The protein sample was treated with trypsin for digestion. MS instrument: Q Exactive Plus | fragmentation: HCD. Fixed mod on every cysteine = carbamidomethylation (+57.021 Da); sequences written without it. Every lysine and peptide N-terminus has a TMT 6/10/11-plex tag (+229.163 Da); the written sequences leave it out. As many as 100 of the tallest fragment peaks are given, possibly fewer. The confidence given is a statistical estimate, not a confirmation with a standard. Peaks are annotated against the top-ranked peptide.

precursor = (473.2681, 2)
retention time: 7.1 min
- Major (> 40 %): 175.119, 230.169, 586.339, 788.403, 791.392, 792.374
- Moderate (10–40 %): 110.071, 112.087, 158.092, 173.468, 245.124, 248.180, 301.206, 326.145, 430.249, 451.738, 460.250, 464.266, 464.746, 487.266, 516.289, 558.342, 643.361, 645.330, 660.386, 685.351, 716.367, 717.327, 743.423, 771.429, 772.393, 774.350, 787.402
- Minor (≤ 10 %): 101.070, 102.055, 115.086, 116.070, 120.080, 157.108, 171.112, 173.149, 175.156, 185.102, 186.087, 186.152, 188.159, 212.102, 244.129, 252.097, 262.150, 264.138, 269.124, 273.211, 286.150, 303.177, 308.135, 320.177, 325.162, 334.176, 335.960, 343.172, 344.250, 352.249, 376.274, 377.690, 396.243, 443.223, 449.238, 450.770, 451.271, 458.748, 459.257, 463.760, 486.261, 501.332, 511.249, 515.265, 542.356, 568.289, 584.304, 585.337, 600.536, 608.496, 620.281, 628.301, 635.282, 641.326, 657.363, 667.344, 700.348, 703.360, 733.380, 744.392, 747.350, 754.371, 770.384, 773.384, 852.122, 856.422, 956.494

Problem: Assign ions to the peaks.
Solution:
175.119: y1 +R
303.177: y2 +Q
516.289: y5 +GVG
645.330: y6 +E
301.206: b1 +A
430.249: b2 +E
487.266: b3 +G
586.339: b4 +V
643.361: b5 +G
157.108: y1-18
158.092: y1-17
286.150: y2-17
343.172: y3-17
628.301: y6-17
273.211: a1
558.342: a4
464.266: parent-18^2
101.070: immonium Q
102.055: immonium E
112.087: immonium R-17
230.169: tag ion

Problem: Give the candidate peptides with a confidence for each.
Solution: AEGVGQR [0.98]

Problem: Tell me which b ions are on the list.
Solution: b1, b2, b3, b4 and b5.

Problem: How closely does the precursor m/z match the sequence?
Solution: We calculate m/z 473.2694, so the error is -2.7 ppm.